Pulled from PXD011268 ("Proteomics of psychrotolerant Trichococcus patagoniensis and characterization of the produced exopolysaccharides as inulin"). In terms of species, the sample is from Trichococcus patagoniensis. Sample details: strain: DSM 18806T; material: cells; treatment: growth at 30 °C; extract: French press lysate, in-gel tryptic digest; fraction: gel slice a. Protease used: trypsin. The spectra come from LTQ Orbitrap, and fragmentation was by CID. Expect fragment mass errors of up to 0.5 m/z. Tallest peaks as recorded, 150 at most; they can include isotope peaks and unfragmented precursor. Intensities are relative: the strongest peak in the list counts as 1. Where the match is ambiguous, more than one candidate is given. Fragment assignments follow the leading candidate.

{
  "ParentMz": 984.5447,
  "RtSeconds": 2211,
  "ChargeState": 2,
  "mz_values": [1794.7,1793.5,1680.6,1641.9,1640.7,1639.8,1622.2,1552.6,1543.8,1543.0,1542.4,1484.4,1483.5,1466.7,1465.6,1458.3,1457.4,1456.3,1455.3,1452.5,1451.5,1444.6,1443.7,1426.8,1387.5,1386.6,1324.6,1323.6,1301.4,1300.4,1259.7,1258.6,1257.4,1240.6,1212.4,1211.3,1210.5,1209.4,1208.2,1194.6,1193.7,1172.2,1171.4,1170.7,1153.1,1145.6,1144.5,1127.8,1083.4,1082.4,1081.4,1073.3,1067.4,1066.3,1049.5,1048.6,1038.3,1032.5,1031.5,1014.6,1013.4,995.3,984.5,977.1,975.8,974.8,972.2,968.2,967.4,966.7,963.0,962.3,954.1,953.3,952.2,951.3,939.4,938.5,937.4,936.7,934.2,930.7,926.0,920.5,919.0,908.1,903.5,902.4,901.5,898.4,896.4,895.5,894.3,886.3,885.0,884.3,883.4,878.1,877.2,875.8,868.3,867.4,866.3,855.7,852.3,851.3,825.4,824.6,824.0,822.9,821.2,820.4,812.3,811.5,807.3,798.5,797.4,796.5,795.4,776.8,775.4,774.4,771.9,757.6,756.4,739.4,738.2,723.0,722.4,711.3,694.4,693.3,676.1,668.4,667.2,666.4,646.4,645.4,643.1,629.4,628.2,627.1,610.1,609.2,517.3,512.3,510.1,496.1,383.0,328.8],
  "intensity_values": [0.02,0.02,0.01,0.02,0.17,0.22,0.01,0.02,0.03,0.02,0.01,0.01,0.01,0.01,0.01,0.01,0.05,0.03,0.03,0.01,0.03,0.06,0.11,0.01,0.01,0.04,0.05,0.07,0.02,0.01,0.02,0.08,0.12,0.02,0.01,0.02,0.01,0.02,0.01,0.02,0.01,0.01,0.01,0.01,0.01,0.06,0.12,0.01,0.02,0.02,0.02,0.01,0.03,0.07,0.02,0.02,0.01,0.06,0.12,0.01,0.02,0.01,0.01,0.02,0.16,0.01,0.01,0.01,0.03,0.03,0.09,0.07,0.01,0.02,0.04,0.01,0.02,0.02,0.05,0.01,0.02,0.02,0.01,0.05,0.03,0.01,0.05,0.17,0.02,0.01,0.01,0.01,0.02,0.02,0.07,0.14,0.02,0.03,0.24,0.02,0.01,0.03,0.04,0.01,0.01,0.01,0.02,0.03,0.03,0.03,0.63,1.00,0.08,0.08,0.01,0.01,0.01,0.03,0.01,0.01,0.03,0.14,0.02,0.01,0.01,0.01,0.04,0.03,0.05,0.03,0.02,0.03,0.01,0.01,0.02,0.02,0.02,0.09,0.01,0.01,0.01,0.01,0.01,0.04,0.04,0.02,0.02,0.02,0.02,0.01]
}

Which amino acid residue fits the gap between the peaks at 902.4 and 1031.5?
The gap comes to 129.1. The residue that fits is glutamate (E), residue mass 129.0.

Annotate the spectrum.
517.3: y4
645.4: y5
646.4: y5 isotope
693.3: b7-H2O
694.4: b7-H2O isotope
711.3: b7
722.4: y12++
774.4: y6
775.4: y6 isotope
811.5: y14-H2O++
820.4: y14++
877.2: y15++
884.3: y7-H2O
902.4: y7
903.5: y7 isotope
920.5: b9-NH3
937.4: b9
938.5: b9 isotope
1031.5: y8
1032.5: y8 isotope
1066.3: b10
1067.4: b10 isotope
1144.5: y9
1145.6: y9 isotope
1257.4: y10
1258.6: y10 isotope
1323.6: b12
1324.6: b12 isotope
1386.6: y11
1387.5: y11 isotope
1443.7: y12
1444.6: y12 isotope
1639.8: y14
1640.7: y14 isotope

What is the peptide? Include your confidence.
TNIPVGELLEKEQTQLR
Estimated confidence: 0.99